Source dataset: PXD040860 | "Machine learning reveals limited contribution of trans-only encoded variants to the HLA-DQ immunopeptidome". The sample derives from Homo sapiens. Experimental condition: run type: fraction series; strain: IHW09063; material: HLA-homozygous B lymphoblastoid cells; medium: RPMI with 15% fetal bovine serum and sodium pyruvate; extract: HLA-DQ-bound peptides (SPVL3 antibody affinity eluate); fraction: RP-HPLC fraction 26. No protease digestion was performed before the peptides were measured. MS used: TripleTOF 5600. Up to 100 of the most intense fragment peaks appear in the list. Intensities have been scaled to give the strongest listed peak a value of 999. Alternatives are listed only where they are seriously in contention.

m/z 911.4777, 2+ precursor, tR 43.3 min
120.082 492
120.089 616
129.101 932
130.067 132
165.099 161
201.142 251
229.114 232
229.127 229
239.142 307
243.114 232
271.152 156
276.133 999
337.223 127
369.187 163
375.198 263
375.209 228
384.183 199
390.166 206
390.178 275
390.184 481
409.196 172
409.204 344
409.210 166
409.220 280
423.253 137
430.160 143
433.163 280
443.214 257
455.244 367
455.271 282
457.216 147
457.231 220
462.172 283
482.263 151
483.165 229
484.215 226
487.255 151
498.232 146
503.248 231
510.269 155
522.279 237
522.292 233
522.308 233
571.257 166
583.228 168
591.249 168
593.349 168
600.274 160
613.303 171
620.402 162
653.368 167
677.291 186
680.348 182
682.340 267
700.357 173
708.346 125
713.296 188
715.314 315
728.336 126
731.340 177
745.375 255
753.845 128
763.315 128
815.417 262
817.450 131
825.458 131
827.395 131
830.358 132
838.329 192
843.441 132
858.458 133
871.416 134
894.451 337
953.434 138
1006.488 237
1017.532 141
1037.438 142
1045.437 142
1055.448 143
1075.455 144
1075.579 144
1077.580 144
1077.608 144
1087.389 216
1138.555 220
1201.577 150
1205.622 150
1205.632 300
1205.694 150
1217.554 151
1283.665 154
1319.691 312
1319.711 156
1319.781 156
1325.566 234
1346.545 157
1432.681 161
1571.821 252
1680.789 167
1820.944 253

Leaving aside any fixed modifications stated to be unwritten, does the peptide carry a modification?
Negative.

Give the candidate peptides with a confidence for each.
FQNLNGALDEVVLKFD (confidence 0.99)

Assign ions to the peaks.
ion	m/z
imm F	120.082
b2	276.133
b3	390.178
y3	409.210
y4	522.292
b5-NH3	600.274
b7-NH3	728.336
b7	745.375
b8	858.458
y9	1077.580
b11	1201.577
y11	1205.632
y12	1319.691

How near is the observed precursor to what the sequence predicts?
Expected m/z 911.4727; deviation +5.5 ppm.

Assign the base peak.
The ion observed at m/z 276.133 is b2. It represents the first 2 residues (FQ), charge 1+.